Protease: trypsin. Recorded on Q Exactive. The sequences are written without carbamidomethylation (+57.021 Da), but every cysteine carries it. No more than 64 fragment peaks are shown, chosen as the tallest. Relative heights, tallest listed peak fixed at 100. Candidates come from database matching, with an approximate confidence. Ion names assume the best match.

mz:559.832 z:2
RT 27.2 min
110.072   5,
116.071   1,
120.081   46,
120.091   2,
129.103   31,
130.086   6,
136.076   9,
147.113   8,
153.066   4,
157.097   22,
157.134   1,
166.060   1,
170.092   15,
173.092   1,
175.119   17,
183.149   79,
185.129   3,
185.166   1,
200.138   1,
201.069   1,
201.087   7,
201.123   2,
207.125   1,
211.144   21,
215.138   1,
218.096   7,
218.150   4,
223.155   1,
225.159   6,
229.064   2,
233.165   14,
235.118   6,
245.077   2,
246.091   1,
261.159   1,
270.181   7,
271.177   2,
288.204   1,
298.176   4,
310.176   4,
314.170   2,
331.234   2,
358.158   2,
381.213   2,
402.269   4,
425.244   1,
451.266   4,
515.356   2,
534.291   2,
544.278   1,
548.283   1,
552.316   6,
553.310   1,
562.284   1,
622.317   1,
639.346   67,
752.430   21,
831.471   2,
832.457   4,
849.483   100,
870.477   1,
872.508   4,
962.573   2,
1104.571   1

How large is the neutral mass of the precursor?
1117.649 Da, from (m/z − 1.00728) × 2.

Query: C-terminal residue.
R, arginine.

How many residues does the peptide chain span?
10 residues long.

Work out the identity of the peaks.
175.119 (y1) | 288.204 (y2) | 451.266 (y3) | 552.316 (y4) | 639.346 (y5) | 752.430 (y6) | 849.483 (y7) | 425.244 (y7(2+)) | 962.573 (y8) | 157.097 (b2) | 270.181 (b3) | 271.177 (y2-NH3) | 622.317 (y5-NH3) | 832.457 (y7-NH3) | 129.103 (a2) | 183.149 (int IP-CO) | 201.123 (int IS) | 211.144 (int IP) | 298.176 (int PIS) | 562.284 (int PISTY) | 136.076 (imm(Y))

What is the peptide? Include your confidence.
GVIPISTYLR
How sure: 99%